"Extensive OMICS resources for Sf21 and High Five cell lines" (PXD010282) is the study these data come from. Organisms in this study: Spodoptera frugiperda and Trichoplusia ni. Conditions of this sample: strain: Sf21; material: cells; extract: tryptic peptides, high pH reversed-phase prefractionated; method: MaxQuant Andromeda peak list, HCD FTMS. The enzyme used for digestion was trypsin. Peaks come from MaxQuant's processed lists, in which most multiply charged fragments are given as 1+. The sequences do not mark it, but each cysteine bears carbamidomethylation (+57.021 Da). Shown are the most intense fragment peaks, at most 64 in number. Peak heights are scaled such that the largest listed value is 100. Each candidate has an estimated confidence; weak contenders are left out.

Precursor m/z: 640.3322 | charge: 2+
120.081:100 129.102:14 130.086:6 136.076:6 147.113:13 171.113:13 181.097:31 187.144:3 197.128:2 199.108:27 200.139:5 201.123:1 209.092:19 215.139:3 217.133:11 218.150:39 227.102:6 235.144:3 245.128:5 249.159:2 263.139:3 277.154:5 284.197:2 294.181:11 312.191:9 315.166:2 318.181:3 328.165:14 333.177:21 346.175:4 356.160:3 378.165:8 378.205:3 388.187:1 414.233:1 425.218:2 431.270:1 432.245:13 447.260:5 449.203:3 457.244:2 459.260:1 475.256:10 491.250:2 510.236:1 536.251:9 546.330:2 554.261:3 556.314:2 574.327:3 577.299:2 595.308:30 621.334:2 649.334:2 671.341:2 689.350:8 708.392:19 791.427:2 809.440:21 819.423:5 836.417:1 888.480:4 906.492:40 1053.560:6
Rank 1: EPFPTIYVDAK
Chance of being right: 99%
Competing matches: none close
Molecular formula: C61H90N12O18 | Error: +0.2 ppm | Share of listed intensity explained: 84% | Stretches of unproven order: E1-P2
Peak labels: 120.081 imm F, 906.492 y8, 218.150 y2, 595.308 y5, 199.108 a2, 333.177 y3, 809.440 y7, 708.392 y6, 209.092 b2-H2O, 129.102 y1-H2O, 432.245 y4, 147.113 y1, 217.133 internal-PF-CO, 294.181 internal-PTI-H2O, 475.256 internal-PTIY, 312.191 internal-PTI, 378.165 internal-YVD, 689.350 internal-PTIYVD, 136.076 imm Y, 1053.560 y9, 130.086 y1-NH3, 227.102 b2, 245.128 internal-PF, 277.154 internal-IY, 200.139 y2-H2O, 346.175 a3, 888.480 y8-H2O, 574.327 internal-PTIYV, 263.139 internal-YV, 449.203 internal-YVDA, 235.144 internal-YV-CO, 356.160 b3-H2O, 554.261 b5-H2O, 187.144 internal-TI-CO, 378.205 internal-TIY, 215.139 internal-TI, 556.314 internal-PFPTI, 491.250 internal-IYVD, 249.159 internal-IY-CO, 791.427 y7-H2O, 577.299 y5-H2O, 315.166 y3-H2O, 197.128 internal-TI-H2O, 414.233 y4-H2O, 201.123 y2-NH3, 459.260 internal-FPTI